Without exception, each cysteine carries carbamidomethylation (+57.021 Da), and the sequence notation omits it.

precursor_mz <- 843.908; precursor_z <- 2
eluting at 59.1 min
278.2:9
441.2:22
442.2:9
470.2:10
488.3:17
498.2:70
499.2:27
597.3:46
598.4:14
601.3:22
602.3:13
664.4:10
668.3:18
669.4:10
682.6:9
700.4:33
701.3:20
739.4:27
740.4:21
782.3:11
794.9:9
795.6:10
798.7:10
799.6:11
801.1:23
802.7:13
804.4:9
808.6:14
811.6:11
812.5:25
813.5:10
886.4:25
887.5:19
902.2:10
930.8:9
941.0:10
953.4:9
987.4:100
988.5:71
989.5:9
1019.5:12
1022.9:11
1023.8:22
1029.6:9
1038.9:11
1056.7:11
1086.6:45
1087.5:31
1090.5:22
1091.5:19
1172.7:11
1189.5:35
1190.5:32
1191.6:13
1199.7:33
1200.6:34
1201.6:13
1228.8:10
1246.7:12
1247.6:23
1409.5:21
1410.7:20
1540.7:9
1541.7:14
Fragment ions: 278.2: y2+ +MK; 441.2: y3+ +Y; 498.2: y4+ +G; 597.3: y5+ +V; 668.3: y6+ +A; 739.4: y7+ +A; 886.4: y8+ +M[+15.9949]; 987.4: y9+ +T; 1086.6: y10+ +V; 1199.7: y11+ +L; 488.3: b5+; 601.3: b6+ +L; 700.4: b7+ +V; 1019.5: b10+ +TM[+15.9949]A; 1090.5: b11+ +A; 1189.5: b12+ +V; 1246.7: b13+ +G; 1409.5: b14+ +Y; 1540.7: b15+ +M; 470.2: b5-H2O+; 499.2: y4+ isotope; 598.4: y5+ isotope; 669.4: y6+ isotope; 701.3: b7+ isotope; 988.5: y9+ isotope; 1087.5: y10+ isotope; 1091.5: b11+ isotope; 1190.5: b12+ isotope; 1410.7: b14+ isotope
Best candidate: DASDVLVTM[+15.9949]AAVGYMK
Conf.: 0.99
Mods: oxidation on M9
Molecular formula: C72H119N17O25S2
Calculated mass: 1685.8004 Da
Share of listed intensity explained: 64%
Organism: Trypanosoma cruzi
Precursor neutral mass: 1685.801 Da

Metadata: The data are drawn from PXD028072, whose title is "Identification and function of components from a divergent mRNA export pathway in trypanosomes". The sample originates from Trypanosoma cruzi Dm28c. Sample details: strain: Dm28c; genotype: wild type. The protease here was trypsin. MS instrument: LTQ Orbitrap XL ETD. MS2 resolution: low (0.5 m/z tolerance).